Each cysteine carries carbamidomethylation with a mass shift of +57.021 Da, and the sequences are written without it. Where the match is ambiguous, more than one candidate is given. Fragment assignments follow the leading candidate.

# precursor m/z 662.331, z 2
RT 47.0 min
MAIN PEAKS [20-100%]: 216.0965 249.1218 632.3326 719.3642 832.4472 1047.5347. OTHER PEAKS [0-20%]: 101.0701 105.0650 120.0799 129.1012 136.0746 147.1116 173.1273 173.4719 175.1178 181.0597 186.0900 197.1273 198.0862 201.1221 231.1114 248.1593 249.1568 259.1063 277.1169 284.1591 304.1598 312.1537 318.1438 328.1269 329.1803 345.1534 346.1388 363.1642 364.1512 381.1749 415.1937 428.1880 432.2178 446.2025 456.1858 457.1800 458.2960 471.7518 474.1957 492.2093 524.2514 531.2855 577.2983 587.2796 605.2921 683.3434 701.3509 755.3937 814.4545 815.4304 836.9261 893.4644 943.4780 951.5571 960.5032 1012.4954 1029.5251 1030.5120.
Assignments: 175.1178 y1+; 304.1598 y2+; 432.2178 y3+; 531.2855 y4+; 632.3326 y5+; 719.3642 y6+; 832.4472 y7+; 960.5032 y8+; 1047.5347 y9+; 277.1169 b2+; 364.1512 b3+; 492.2093 b4+; 605.2921 b5+; 415.1937 y3-NH3+; 701.3509 y6-H2O+; 943.4780 y8-NH3+; 471.7518 y8-H2O++; 1029.5251 y9-H2O+; 1030.5120 y9-NH3+; 259.1063 b2-H2O+; 346.1388 b3-H2O+; 474.1957 b4-H2O+; 587.2796 b5-H2O+; 249.1218 a2+; 577.2983 a5+; 173.1273 LS-CO internal; 198.0862 SQ-H2O internal; 201.1221 LS internal; 216.0965 SQ internal; 329.1803 SQL internal; 345.1534 FSQ-H2O internal; 363.1642 FSQ internal; 101.0701 imm. Q; 120.0799 imm. F
Best hit: EFSQLSTVQER
Reliability: 0.99
PTMs: none | Calculated monoisotopic mass: 1322.6466 Da | Explained intensity: 82% | Backbone bonds with an ion: 9 of 10 | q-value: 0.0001 | From protein: Collagen alpha-3(VI) chain-like protein (ROHU_018803, A0A498NB91) | Protein's organism: Labeo rohita | Observed mass: 1322.647 Da | Residues the ladder does not order: E1-F2

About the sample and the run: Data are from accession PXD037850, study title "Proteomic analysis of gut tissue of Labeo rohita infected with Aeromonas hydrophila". Sample source (organism): Labeo rohita. Protease for the digest: trypsin. Peptides were fragmented with HCD and the spectra were recorded on Orbitrap Fusion.